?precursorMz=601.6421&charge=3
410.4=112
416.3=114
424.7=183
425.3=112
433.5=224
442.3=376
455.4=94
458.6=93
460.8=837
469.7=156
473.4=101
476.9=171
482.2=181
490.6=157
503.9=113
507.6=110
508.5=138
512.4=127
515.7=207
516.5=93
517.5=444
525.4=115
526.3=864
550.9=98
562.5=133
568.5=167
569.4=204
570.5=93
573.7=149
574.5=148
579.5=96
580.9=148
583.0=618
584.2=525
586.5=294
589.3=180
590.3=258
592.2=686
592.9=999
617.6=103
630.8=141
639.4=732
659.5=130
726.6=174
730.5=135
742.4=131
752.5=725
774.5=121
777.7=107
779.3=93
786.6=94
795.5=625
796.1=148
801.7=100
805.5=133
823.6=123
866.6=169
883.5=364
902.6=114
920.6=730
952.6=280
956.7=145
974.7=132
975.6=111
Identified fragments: 526.3 (y4+) | 639.4 (y5+ +L) | 752.5 (y6+ +I) | 823.6 (y7+ +A) | 920.6 (y8+ +P) | 460.8 (y8++) | 568.5 (y10++ +TN) | 795.5 (y14++) | 883.5 (b8+) | 442.3 (b8++) | 583.0 (b11++ +PAI) | 805.5 (y7-H2O+) | 517.5 (b10-H2O++ or y9++)
Top candidate: NVGHLM(ox)TNPAILYTDK
ID confidence: 99%
PTMs: oxidation on M6
Molecular formula: C79H127N21O25S
Error: +0.7 ppm
Backbone bonds with an ion: 7 of 15
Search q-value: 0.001
Neutral mass: 1801.904 Da
Order not fixed by the main ion series: N1-V2, G3-M6, T7-N8, Y13-K16

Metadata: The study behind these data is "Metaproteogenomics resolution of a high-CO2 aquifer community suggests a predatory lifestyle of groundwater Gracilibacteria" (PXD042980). Sample details: organism: groundwater microbial community; material: filtered groundwater biomass; setting: high-CO2 cold-water geyser groundwater; extract: SDS protein extract, in-gel tryptic digest. Proteins were cut into peptides with trypsin. Spectra were recorded on LTQ Orbitrap Elite using CID fragmentation. Low-resolution MS/MS; allow 0.5 m/z on fragment masses.